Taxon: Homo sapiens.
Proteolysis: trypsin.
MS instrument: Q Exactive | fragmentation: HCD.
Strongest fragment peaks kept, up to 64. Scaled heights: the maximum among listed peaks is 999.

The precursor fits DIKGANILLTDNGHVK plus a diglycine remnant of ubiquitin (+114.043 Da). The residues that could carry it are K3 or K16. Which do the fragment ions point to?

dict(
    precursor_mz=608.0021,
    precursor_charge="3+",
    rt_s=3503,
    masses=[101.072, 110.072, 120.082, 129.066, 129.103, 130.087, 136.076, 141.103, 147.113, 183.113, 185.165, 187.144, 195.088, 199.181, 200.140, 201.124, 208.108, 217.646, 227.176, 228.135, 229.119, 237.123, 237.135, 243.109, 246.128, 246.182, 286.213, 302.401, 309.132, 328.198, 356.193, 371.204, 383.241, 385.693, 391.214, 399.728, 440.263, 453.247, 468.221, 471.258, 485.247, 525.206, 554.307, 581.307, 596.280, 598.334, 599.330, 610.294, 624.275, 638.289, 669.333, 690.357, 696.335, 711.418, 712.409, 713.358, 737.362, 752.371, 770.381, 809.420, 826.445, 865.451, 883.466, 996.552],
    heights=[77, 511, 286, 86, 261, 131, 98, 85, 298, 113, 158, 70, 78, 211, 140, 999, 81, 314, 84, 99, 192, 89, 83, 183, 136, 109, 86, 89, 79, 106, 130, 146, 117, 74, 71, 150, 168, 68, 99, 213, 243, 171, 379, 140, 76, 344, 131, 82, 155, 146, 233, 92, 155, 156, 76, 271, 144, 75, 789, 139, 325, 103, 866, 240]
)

The observation of y7 at 770.381, b7 at 826.445 and y8 at 883.466 is consistent with K3 and inconsistent with K16. The modification sits at K3, so the peptide is DIK(gg)GANILLTDNGHVK.

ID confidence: 99%
Assigned peaks: 101.072 -> GA-CO internal | 110.072 -> immonium H | 129.066 -> GA internal | 129.103 -> y1-H2O | 130.087 -> y1-NH3 | 147.113 -> y1 | 195.088 -> GH internal | 199.181 -> IL-CO internal | 200.140 -> NI-CO internal | 201.124 -> a2 | 227.176 -> IL internal | 228.135 -> NI internal | 229.119 -> b2 | 237.135 -> HV internal | 243.109 -> GAN internal | 246.182 -> y2 | 309.132 -> NGH internal | 356.193 -> GANI internal | 371.204 -> K(gg)GA internal | 383.241 -> y3 | 385.693 -> y7++ | 440.263 -> y4 | 453.247 -> b3-H2O | 471.258 -> b3 | 485.247 -> K(gg)GAN internal | 554.307 -> y5 | 581.307 -> b5-H2O | 669.333 -> y6 | 696.335 -> b6-NH3 | 713.358 -> b6 | 752.371 -> y7-H2O | 770.381 -> y7 | 809.420 -> b7-NH3 | 826.445 -> b7 | 865.451 -> y8-H2O | 883.466 -> y8 | 996.552 -> y9